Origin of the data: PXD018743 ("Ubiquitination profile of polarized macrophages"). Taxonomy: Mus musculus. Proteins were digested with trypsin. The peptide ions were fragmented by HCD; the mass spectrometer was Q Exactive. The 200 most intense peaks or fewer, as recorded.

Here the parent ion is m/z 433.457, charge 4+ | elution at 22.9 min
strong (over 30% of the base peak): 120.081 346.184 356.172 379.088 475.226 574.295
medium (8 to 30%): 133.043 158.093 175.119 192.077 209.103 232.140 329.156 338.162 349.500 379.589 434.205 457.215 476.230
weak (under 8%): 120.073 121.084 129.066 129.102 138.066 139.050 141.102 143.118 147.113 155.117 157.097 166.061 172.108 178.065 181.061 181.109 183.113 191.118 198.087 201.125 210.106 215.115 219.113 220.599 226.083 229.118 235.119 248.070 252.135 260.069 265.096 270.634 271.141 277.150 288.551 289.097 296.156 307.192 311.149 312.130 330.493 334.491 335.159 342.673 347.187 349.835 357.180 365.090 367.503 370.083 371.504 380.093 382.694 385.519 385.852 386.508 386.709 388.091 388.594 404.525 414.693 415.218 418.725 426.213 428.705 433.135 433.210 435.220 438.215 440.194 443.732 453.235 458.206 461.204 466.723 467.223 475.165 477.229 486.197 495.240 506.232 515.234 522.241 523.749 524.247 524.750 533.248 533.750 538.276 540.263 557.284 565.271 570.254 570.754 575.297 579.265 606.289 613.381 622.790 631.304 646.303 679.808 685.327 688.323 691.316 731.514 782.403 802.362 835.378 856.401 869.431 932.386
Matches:
  FAHPSK(+114.04)SC(+57.02)QVENGR (confidence 0.99)
Modifications: a diglycine remnant of ubiquitin on K6 and carbamidomethylation on C8; Theoretical neutral mass: 1729.7955 Da; Matched intensity: 65%; Backbone bonds with an ion: 11 of 13; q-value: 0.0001; Organism: Mus musculus; Observed mass: 1729.799 Da; Order taken from the database: F1-A2, P4-S5
Ions assigned: 120.08 -> imm(F), 121.08 -> imm(F) 13C, 133.04 -> imm(C(cam)), 158.09 -> y(1)-NH3, 175.12 -> y(1), 181.11 -> int. AH-CO, 191.12 -> a(2), 201.13 -> int. VE-CO, 209.10 -> int. AH, 210.11 -> int. AH 13C, 215.12 -> y(2)-NH3, 219.11 -> b(2), 229.12 -> int. VE, 232.14 -> y(2), 235.12 -> int. HP, 248.07 -> int. SC(+57.02), 270.63 -> b(5)^2+, 289.10 -> int. C(+57.02)Q, 329.16 -> y(3)-NH3, 338.16 -> b(3)-H2O, 342.67 -> y(6)-H2O^2+, 346.18 -> y(3), 347.19 -> y(3) 13C, 356.17 -> b(3), 357.18 -> int. QVE, 382.69 -> b(6)-H2O^2+, 386.51 -> b(9)^3+, 426.21 -> b(7)-H2O^2+, 435.22 -> b(7)^2+, 457.22 -> y(4)-H2O, 458.21 -> y(4)-NH3, 475.23 -> y(4), 476.23 -> y(4) 13C, 506.23 -> b(8)-H2O^2+, 515.23 -> b(8)^2+, 522.24 -> b(5)-H2O, 540.26 -> b(5), 570.25 -> b(9)-H2O^2+, 570.75 -> b(9)-NH3^2+, 574.30 -> y(5), 575.30 -> y(5) 13C, 579.27 -> b(9)^2+, 679.81 -> y(11)-NH3^2+, 685.33 -> y(6)-NH3, 688.32 -> y(11)^2+, 782.40 -> b(6), 869.43 -> b(7), 932.39 -> y(8)-NH3